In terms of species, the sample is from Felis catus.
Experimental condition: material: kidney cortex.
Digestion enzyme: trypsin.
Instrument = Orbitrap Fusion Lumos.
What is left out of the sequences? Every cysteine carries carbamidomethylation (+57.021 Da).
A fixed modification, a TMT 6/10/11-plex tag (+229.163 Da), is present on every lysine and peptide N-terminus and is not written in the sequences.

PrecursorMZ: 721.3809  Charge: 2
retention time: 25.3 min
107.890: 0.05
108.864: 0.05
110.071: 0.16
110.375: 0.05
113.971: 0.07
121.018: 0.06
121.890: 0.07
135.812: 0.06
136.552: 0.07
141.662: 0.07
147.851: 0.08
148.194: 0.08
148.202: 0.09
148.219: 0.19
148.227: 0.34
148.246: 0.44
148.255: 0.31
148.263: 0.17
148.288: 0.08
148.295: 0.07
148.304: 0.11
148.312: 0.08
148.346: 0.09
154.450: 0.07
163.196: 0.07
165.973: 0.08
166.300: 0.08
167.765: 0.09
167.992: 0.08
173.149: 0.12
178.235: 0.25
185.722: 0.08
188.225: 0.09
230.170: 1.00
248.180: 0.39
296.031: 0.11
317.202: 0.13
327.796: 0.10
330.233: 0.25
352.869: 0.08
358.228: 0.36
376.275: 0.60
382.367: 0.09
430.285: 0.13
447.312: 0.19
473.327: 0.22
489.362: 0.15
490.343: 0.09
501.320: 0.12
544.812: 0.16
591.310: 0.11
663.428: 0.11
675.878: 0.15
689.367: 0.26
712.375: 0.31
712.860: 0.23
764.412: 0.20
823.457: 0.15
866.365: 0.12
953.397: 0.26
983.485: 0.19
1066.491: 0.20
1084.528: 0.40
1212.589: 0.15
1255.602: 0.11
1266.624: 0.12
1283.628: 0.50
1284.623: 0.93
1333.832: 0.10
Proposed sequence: QTCCSSLK (high)
Modified residues: only the fixed ones | Elemental formula: C53[13C]8H106N14[15N]2O19S2 | Theoretical neutral mass: 1440.7471 Da | Precursor mass error: +0.1 ppm | Intensity explained: 35% | Cleavages seen: 7 of 7 | Measured neutral mass: 1440.747 Da | Order taken from the database: none
Explained peaks: 376.28 is y(1) | 489.36 is y(2) | 663.43 is y(4) | 823.46 is y(5) | 983.49 is y(6) | 1084.53 is y(7) | 358.23 is b(1) | 866.37 is b(5) | 953.40 is b(6) | 1066.49 is b(7) | 330.23 is a(1) | 591.31 is a(3) | 712.38 is precursor-H2O++ | 712.86 is precursor-NH3++ | 230.17 is intact tag